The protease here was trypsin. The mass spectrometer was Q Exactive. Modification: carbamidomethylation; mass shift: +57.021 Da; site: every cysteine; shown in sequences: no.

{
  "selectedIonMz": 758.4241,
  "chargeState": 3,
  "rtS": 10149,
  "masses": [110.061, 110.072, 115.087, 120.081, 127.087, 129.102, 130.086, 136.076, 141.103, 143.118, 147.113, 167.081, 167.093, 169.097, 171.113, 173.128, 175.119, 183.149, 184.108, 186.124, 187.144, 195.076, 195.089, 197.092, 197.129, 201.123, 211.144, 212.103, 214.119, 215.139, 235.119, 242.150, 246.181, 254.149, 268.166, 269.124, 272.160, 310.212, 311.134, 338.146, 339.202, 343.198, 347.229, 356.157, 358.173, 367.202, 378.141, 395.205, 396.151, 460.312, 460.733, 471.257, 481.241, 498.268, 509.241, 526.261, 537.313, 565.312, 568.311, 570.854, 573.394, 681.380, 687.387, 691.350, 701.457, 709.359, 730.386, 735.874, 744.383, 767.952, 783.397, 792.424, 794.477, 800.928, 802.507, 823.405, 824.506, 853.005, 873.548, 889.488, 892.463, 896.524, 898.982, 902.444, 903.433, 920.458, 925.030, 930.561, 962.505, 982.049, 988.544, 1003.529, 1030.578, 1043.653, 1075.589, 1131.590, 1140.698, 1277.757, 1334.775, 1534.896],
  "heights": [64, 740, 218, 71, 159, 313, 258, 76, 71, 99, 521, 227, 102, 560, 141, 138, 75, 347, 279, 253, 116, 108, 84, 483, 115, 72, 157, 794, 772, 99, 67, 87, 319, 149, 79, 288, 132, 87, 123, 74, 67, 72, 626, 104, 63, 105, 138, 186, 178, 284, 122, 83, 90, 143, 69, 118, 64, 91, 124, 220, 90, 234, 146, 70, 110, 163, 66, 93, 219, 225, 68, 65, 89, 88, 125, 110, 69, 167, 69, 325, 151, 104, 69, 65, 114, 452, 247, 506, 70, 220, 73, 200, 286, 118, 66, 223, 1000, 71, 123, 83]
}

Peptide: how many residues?
24 residues long.

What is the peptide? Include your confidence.
- VNPNGSGISLGHPIGATGAIITVK, 0.99

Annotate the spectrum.
110.072 imm H; 129.102 y1-H2O; 130.086 y1-NH3; 143.118 int GI-CO; 147.113 y1; 167.093 int GH-CO; 171.113 int GI; 173.128 int IS-CO; 183.149 int PI-CO; 184.108 int NP-CO; 186.124 a2; 187.144 int IT-CO; 195.089 int GH; 197.092 b2-NH3; 197.129 int IT-H2O; 201.123 int IS; 211.144 int PI; 212.103 int NP; 214.119 b2; 215.139 int IT; 235.119 int HP; 242.150 int IGA; 246.181 y2; 268.166 int PIG; 269.124 int PNG; 339.202 int PIGA; 343.198 int IGAT; 347.229 y3; 356.157 int PNGS; 395.205 int SLGH; 460.312 y4; 526.261 int PNGSGI; 570.854 y12(2+); 573.394 y5; 687.387 y22(3+); 701.457 y7; 767.952 y16(2+); 802.507 y8; 853.005 y18(2+); 873.548 y9; 896.524 y19(2+); 925.030 y20(2+); 930.561 y10; 982.049 y21(2+); 1030.578 y22(2+); 1043.653 y11; 1140.698 y12; 1277.757 y13; 1334.775 y14; 1534.896 y16